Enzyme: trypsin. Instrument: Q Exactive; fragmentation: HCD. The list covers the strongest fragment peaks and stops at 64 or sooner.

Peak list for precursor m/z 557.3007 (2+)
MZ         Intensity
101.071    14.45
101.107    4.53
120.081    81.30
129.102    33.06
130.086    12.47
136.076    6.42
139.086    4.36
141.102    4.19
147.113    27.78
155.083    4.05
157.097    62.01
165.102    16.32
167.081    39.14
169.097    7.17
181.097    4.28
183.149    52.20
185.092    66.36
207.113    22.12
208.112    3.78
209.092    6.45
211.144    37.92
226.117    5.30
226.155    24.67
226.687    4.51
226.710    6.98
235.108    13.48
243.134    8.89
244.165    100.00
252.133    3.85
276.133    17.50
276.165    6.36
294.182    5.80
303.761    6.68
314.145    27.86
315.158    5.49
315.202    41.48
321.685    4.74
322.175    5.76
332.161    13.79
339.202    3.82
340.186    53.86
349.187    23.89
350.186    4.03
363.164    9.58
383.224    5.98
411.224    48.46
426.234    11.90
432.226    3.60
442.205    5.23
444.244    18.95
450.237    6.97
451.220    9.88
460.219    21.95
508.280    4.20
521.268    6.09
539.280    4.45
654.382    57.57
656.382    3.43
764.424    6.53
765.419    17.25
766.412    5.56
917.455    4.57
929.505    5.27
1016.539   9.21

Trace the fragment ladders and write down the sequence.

The precursor at m/z 557.3007, charge 2+, has a neutral mass of 1112.587 Da.

For the y series, read from the C-terminus and start from water plus a proton (19.018):
y1 147.113: +128.095 = K
y2 244.165: +97.052 = P
y3 315.202: +71.037 = A
y4 444.244: +129.042 = E
y6 654.382: +210.138 = a gap consistent with L/I + P
y8 929.505: +275.123 = a gap consistent with F + Q, or K + M(+15.99)
y9 1016.539: +87.034 = S
Subtracting the last y ion from MH+: 97.06 = P

b ladder (N-terminus first), start = proton (1.007):
b2 185.092: +184.085 = a gap consistent with P + S
b3 332.161: +147.069 = F
b4 460.219: +128.058 = Q

The steps fix PSFQ<gap 210.138>EAPK, where a mass stands for residues that they leave open.

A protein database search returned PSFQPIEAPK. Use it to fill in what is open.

210.138 Da is PI, whose residues add up to 210.137.
Its calculated mass is 1112.587 Da, and the precursor gives 1112.587.

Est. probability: 99%
Interpreted peaks: 101.071 is immonium Q, 101.107 is immonium K, 120.081 is immonium F, 129.102 is y1-H2O, 130.086 is y1-NH3, 141.102 is internal-AP-CO, 147.113 is y1, 157.097 is a2, 167.081 is b2-H2O, 169.097 is internal-AP, 183.149 is internal-PI-CO, 185.092 is b2, 207.113 is internal-SF-CO, 211.144 is internal-PI, 226.117 is internal-QP, 226.155 is y2-H2O, 235.108 is internal-SF, 243.134 is internal-IE, 244.165 is y2, 276.133 is internal-FQ, 315.202 is y3, 322.175 is internal-PIE-H2O, 332.161 is b3, 339.202 is internal-QPI, 340.186 is internal-PIE, 363.164 is internal-SFQ, 411.224 is internal-PIEA, 426.234 is y4-H2O, 432.226 is a4, 442.205 is b4-H2O, 444.244 is y4, 460.219 is b4, 508.280 is internal-PIEAP, 654.382 is y6, 764.424 is y7-H2O, 765.419 is y7-NH3, 929.505 is y8, 1016.539 is y9